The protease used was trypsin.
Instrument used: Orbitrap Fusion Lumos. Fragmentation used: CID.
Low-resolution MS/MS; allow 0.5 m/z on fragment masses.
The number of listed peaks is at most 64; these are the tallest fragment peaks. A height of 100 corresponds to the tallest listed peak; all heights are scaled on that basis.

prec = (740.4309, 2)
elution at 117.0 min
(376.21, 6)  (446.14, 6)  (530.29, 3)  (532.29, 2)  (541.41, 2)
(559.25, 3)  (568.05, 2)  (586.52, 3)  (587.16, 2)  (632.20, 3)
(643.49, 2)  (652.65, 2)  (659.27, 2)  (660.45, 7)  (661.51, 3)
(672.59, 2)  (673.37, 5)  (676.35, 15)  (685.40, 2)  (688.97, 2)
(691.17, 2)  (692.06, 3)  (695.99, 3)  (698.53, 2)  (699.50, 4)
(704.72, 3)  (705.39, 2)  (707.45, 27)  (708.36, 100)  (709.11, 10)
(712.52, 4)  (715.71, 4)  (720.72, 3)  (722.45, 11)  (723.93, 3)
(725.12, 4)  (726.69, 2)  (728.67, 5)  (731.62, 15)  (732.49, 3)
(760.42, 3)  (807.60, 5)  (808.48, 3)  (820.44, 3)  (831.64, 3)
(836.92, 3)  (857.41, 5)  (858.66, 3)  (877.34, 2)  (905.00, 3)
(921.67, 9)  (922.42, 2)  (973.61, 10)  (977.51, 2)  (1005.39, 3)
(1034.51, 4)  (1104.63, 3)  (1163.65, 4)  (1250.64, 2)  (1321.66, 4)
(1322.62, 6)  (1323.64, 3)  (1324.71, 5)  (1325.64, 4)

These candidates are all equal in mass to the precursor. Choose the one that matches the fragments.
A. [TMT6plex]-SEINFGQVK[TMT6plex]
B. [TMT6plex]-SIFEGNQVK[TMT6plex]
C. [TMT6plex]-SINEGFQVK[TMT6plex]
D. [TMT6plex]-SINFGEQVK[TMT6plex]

(A)
Matching b and y ions: 13 for A, 5 for B, 7 for C and 7 for D.

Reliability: confident, 99%
Peaks accounted for: {"376.21": "y1", "446.14": "b2", "541.41": "b3-18", "559.25": "b3", "643.49": "y4-17", "660.45": "y4", "661.51": "y4 iso1", "673.37": "b4", "731.62": "prec-18^2+", "807.60": "y5", "808.48": "y5 iso1", "820.44": "b5", "877.34": "b6", "921.67": "y6", "1005.39": "b7", "1034.51": "y7", "1104.63": "b8", "1163.65": "y8"}